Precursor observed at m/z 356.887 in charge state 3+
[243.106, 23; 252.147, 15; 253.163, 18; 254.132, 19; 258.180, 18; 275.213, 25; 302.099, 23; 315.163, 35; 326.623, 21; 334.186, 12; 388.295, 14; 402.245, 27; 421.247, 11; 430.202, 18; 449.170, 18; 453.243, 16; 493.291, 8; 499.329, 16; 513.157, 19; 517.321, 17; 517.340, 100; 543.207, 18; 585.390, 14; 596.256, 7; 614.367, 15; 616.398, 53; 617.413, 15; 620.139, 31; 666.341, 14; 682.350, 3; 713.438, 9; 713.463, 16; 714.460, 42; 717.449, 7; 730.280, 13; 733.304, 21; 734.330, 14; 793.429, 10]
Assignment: NQLPVELKK
Match probability: 0.99
Formula: C48H85N13O14
Calculated mass: 1067.6339 Da
Share of listed intensity explained: 36%
Bonds covered: 6 of 8
Species: Homo sapiens
Measured neutral mass: 1067.639 Da
Termini: one end was not made by the enzyme
Matched peaks: y4+ at 517.34, y5+ at 616.40, y2+ at 275.21, b2+ at 243.11, y2-NH3+ at 258.18, y4-H2O+ at 499.33, b4+ at 453.24, y6+ at 713.46, y3+ at 388.30

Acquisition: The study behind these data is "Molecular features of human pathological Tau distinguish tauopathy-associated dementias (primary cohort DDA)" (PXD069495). Taxon: Homo sapiens. Sample conditions: material: cerebral cortex; clinical group: Alzheimer disease; extract: sarkosyl-insoluble fraction. Protease for the digest: trypsin. Instrument: timsTOF Pro.